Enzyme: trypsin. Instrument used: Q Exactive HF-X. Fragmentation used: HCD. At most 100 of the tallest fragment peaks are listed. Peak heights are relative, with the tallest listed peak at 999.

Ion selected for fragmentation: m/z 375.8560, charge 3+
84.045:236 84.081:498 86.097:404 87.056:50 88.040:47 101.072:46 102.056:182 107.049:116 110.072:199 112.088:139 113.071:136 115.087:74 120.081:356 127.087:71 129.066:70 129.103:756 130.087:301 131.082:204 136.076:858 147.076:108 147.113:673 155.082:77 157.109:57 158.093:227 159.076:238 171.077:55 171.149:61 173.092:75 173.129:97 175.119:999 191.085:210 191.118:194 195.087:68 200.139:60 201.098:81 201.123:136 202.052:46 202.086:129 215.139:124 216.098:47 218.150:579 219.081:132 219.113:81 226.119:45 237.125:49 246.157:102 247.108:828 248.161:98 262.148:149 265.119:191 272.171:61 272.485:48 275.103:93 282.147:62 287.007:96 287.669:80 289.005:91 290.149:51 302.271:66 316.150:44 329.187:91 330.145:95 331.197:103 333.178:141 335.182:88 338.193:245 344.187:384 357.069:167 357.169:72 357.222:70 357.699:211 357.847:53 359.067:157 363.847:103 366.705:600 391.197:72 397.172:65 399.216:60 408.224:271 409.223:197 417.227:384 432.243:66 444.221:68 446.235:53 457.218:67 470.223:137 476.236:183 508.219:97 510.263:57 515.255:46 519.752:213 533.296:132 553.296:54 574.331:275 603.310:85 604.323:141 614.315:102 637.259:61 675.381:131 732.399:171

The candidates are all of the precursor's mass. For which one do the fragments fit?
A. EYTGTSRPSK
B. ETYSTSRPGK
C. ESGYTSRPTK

Option A. b and y ions matched in the spectrum: 9 for A, 3 for B and 2 for C.

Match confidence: near certain, 99%
Fragment annotation:
84.045 imm(E-H2O)
84.081 imm(K-NH3)
102.056 a1
112.088 imm(R-NH3)
129.103 y1-H2O
130.087 y1-NH3
136.076 imm(Y)
147.113 y1
265.119 a2
275.103 b2-H2O
287.669 y5++
329.187 y6-H2O++
331.197 y3
338.193 y6++
357.699 y7-H2O++
366.705 y7++
408.224 y8-H2O++
417.227 y8++
574.331 y5
675.381 y6
732.399 y7